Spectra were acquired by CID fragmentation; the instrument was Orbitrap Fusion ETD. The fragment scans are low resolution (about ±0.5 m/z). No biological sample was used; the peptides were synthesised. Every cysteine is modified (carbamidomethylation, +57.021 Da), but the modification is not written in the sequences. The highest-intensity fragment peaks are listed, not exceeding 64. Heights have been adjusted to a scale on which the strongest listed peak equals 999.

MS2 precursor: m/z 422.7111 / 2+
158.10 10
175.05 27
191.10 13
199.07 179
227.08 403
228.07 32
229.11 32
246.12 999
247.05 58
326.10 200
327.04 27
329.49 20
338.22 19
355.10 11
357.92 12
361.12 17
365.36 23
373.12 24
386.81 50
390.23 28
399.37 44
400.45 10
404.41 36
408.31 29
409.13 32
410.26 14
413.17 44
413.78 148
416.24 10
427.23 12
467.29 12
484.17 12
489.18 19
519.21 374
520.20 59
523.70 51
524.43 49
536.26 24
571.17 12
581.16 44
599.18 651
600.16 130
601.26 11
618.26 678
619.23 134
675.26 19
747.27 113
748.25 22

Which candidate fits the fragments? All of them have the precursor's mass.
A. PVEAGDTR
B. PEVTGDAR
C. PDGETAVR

(B)
b and y ions that find a matching peak: 4 for A, 11 for B and 4 for C.

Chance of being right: 99%
Assigned peaks: 175.05 (y1) | 199.07 (a2) | 227.08 (b2) | 246.12 (y2) | 326.10 (b3) | 361.12 (y3) | 409.13 (b4-H2O) | 413.78 (p-H2O 2+) | 484.17 (b5) | 519.21 (y5) | 520.20 (y5 isotope) | 581.16 (b6-H2O) | 599.18 (b6) | 600.16 (b6 isotope) | 618.26 (y6) | 619.23 (y6 isotope) | 747.27 (y7) | 748.25 (y7 isotope)